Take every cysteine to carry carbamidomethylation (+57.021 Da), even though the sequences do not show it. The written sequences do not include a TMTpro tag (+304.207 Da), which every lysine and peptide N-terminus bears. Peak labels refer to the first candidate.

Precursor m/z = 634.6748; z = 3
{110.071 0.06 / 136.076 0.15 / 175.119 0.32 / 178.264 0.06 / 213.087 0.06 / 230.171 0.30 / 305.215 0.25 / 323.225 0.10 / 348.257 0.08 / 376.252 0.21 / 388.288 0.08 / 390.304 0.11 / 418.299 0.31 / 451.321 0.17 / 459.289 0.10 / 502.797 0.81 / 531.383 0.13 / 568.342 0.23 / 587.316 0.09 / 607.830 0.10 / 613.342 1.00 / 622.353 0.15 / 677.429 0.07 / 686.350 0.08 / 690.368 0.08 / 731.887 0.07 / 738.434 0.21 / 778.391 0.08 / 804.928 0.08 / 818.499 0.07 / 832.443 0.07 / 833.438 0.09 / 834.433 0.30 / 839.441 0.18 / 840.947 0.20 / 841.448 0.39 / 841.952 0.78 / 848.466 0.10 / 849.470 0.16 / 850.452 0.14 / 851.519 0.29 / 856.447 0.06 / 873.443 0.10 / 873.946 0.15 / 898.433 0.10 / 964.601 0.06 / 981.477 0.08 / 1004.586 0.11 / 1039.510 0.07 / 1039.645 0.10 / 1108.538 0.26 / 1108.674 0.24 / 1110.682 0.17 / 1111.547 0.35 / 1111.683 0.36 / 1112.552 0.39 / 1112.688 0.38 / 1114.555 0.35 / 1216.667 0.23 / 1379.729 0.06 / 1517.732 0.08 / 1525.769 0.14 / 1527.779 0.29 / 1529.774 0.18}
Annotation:
y1: 175.119
y5: 1004.586
y5²⁺: 502.797
y7: 1216.667
y8: 1379.729
y8²⁺: 690.368
b1: 376.252
b3: 686.350
b5: 898.433
y3-NH3: 677.429
b2-CH4SO: 459.289
b3-CH4SO: 622.353
b5-CH4SO: 834.433
a1: 348.257
precursor-CH4SO³⁺: 613.342
immonium Y: 136.076
tag ion: 305.215
Proposed sequence: AM[Oxidation]YPDYFSKR
Confidence in the match: confident, 99%
Modifications: oxidation on M2
Elemental formula: C75[13C]14H134N16[15N]4O23S
Calculated monoisotopic mass: 1901.0003 Da
Mass error: +1.2 ppm
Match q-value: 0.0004
Source protein: NADH dehydrogenase [ubiquinone] 1 beta subcomplex subunit 9 (Ndufb9, Q9CQJ8)
Organism: Mus musculus
Order not shown by the fragments: P4-D5, Y6-K9

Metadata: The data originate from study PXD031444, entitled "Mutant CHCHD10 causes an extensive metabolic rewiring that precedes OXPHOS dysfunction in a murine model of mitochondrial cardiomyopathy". The biological material was derived from Mus musculus. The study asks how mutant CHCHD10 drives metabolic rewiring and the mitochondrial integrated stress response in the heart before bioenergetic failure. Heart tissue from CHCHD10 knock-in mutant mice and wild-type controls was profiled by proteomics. Conditions of this sample: material: heart. The proteins had been digested by trypsin. Measured on Orbitrap Fusion Lumos (HCD).